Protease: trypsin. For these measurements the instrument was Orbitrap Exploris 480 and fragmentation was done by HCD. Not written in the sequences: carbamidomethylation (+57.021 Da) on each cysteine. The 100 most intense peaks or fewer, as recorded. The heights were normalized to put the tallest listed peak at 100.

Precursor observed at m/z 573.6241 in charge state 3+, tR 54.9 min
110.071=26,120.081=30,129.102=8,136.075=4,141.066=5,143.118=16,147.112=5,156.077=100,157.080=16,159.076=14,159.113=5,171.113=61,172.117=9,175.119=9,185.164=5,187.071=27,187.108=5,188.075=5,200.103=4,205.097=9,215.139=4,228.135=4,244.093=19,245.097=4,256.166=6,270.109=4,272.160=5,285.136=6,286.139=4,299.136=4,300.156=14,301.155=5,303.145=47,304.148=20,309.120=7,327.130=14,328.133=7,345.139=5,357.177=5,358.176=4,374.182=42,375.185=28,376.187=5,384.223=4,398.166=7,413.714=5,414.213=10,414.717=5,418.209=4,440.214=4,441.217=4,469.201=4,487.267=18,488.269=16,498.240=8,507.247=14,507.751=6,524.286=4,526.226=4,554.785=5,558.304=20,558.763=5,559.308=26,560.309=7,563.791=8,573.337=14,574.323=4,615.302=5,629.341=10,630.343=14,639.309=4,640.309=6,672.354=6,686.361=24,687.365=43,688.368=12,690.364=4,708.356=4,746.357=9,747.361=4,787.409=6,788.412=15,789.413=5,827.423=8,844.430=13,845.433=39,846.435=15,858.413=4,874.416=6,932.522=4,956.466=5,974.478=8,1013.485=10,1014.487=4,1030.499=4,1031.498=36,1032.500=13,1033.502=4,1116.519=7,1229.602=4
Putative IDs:
  FGVSVLNQQGHDYVR (90%)
Theoretical neutral mass: 1717.8536 Da
Precursor mass error: -1.8 ppm
Cleavages seen: 7 of 14
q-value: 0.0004
Measured neutral mass: 1717.850 Da
Residues whose order the peaks leave open: F1-G2, S4-V5, N7-Q8, G10-V14
Assigned peaks:
imm H: 110.07
imm F: 120.08
imm Y: 136.08
y1: 175.12
b2: 205.10
y9(2+): 558.76
y10(2+): 615.30
y12(2+): 708.36
y6: 746.36
y6 isotope: 747.36
y7: 874.42
y9: 1116.52
y10: 1229.60